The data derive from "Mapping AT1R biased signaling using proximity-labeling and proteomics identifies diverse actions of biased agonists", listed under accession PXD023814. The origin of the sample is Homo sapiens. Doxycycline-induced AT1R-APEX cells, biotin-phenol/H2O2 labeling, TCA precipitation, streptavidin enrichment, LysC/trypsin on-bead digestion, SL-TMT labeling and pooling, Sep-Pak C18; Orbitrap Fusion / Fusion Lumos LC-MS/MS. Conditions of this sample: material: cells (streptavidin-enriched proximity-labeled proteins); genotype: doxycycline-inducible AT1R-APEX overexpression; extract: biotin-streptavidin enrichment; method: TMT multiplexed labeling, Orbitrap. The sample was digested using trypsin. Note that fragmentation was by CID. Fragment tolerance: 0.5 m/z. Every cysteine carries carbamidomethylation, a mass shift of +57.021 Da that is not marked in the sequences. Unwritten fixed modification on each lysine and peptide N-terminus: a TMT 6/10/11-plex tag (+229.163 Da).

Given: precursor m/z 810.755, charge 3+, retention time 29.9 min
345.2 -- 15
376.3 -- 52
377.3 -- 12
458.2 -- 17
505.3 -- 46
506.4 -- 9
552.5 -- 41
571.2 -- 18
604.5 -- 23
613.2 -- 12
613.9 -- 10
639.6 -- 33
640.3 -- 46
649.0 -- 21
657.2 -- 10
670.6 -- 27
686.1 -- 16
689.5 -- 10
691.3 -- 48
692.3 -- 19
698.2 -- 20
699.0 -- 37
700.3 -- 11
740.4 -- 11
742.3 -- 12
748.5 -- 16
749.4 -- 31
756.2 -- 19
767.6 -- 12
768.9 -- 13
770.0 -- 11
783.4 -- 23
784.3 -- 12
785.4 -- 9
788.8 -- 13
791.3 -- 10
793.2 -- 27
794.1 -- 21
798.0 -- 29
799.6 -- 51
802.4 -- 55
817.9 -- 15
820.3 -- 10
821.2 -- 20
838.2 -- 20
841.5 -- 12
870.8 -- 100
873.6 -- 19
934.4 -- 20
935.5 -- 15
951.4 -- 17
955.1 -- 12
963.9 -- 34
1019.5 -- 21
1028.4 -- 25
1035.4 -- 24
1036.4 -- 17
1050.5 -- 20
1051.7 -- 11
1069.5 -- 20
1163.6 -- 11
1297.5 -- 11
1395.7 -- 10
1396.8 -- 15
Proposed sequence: TFLETSTDTAVTNEWEK
Est. probability: 99%
PTMs: only the fixed ones
Calculated mass: 2429.2368 Da
Explained intensity: 45%
Bond coverage: 10 of 16
Source protein: Band 4.1-like protein 3 (EPB41L3, Q9Y2J2)
Protein positions: 741-757
Species: Homo sapiens
Observed mass: 2429.243 Da
Order not shown by the fragments: F2-T5, S6-T9
Identified fragments:
m/z 376.3: y1
m/z 377.3: y1 13C
m/z 505.3: y2
m/z 506.4: y2 13C
m/z 613.2: b9(2+)
m/z 639.6: b10-H2O(2+)
m/z 649.0: b10(2+)
m/z 689.5: b11-H2O(2+)
m/z 691.3: y3
m/z 692.3: y3 13C
m/z 698.2: b11(2+)
m/z 802.4: y4-H2O
m/z 820.3: y4
m/z 821.2: b5
m/z 870.8: b14(2+)
m/z 934.4: y5
m/z 935.5: y5 13C
m/z 963.9: b15(2+)
m/z 1028.4: b16(2+)
m/z 1035.4: y6
m/z 1036.4: y6 13C
m/z 1050.5: y16(2+)
m/z 1395.7: b11